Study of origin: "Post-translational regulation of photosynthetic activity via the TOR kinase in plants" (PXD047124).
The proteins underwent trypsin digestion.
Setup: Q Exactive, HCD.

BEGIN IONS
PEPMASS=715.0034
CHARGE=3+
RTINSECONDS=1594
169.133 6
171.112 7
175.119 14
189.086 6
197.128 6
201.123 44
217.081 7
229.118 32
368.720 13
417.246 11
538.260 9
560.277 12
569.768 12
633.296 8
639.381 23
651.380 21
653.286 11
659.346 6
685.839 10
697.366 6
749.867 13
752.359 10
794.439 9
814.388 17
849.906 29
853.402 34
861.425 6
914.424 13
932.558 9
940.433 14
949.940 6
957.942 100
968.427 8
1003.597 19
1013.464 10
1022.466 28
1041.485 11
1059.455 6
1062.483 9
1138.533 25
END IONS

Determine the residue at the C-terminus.
Arginine (R).

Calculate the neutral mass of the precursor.
Take the m/z, subtract 1.00728, multiply what remains by 3, and you get 2141.988 Da.

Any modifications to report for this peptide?
Yes. Modification entry: deamidation on N11.

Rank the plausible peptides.
VESEAEQFRVN[Deamidated]GYSEIER
Est. probability: 98%

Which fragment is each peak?
| m/z | ion |
|---|---|
| 957.942 | y16^2 |
| 201.123 | a2 |
| 853.402 | y7 |
| 229.118 | b2 |
| 849.906 | y14^2 |
| 1022.466 | y17^2 |
| 814.388 | y13^2 |
| 175.119 | y1 |
| 749.867 | y12^2 |
| 914.424 | y15^2 |
| 417.246 | y3 |
| 1013.464 | y17-H2O^2 |
| 685.839 | y11^2 |
| 968.427 | y8 |
| 217.081 | internal-ES |
| 189.086 | internal-ES-CO |

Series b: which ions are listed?
b2.

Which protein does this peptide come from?
ATP synthase subunit b, chloroplastic (atpF, Q3C1H3, Nicotiana sylvestris), residues 88 to 105 (other genes whose proteins hold it: 2).